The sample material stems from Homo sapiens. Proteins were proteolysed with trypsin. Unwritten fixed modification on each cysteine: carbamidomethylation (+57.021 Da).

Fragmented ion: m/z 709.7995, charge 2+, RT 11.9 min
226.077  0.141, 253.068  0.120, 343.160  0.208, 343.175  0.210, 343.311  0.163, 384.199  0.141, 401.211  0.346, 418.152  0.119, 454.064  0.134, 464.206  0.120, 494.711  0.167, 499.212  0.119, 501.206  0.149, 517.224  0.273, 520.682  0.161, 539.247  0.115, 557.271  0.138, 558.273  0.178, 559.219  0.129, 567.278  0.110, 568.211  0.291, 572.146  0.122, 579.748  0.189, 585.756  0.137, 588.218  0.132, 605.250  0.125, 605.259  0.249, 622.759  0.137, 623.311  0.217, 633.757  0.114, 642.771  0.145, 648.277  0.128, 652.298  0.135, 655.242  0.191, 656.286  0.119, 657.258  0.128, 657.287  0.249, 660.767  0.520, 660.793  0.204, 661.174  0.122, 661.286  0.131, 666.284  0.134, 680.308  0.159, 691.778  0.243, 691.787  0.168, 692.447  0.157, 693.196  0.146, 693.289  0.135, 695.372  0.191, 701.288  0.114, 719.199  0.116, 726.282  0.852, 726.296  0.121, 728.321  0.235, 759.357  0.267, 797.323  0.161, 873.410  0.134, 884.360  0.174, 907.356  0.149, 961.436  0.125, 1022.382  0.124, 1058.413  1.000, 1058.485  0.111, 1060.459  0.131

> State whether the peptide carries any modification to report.
The answer is yes: phosphorylation on S11.

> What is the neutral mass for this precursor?
M = (m/z − 1.00728) × 2 = 1417.584 Da.

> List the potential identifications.
SSSVSSSAASS(ph)PER
Conf.: good, 85%
Other contenders: none in contention

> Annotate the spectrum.
401.211 is y3; 568.211 is y4; 655.242 is y5; 726.282 is y6; 797.323 is y7; 884.360 is y8; 1058.413 is y10; 622.759 is y12^2; 666.284 is y13^2; 557.271 is y5-H3PO4; 873.410 is y9-H3PO4; 343.160 is b4-H2O; 517.224 is b6-H2O; 660.793 is precursor-H3PO4^2; 701.288 is precursor-NH3^2

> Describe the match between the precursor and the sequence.
With a calculated m/z of 709.7934, the error comes to +8.6 ppm.